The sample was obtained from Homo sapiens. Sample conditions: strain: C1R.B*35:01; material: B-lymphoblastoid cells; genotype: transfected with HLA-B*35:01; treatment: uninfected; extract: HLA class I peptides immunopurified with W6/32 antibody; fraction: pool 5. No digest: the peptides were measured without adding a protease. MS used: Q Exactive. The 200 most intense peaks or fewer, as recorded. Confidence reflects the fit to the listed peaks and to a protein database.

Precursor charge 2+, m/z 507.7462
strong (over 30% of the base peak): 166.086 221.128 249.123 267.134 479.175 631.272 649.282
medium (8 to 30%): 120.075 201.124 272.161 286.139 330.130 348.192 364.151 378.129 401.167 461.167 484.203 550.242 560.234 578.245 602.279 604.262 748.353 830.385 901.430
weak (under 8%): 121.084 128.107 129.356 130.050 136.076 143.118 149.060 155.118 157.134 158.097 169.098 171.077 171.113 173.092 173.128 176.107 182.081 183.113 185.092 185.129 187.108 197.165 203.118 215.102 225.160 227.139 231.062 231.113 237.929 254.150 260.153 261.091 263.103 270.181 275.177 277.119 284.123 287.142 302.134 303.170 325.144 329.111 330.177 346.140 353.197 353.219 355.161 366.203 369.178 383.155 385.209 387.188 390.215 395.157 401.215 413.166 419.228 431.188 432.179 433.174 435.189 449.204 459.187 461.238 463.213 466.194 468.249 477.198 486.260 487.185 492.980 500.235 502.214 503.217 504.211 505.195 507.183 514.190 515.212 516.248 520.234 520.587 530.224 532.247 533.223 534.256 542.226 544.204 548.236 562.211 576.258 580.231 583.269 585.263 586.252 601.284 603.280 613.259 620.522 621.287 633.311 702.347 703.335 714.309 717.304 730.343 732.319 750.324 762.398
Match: TFDDVAVTF
How sure: high
Mods: none; Calculated mass: 1013.4706 Da; Intensity explained: 67%; Cleavages seen: 7 of 8
Fragment ions: y2 at 267.134; y1 at 166.086; a2 at 221.128; b6-H2O at 631.272; b4 at 479.175; b2 at 249.123; b6 at 649.282; internal FDD at 378.129; internal DDVA at 401.167; internal DDV at 330.130; b5-H2O at 560.234; b5 at 578.245; b7 at 748.353; b3 at 364.151; internal VT at 201.124; internal DVA at 286.139; b4-H2O at 461.167; internal AVT at 272.161; y3-H2O at 348.192; a6 at 621.287; b7-H2O at 730.343; y4-H2O at 419.228; internal VA at 171.113; internal DV at 215.102; internal FDDV at 477.198; internal AVT-H2O at 254.150; internal VT-CO at 173.128; internal DV-CO at 187.108; internal DD at 231.062; b2-H2O at 231.113; internal DVAV at 385.209; b3-H2O at 346.140; internal VA-CO at 143.118; internal VT-H2O at 183.113; internal FD at 263.103; internal VAV at 270.181; y3 at 366.203; internal DVA 13C at 287.142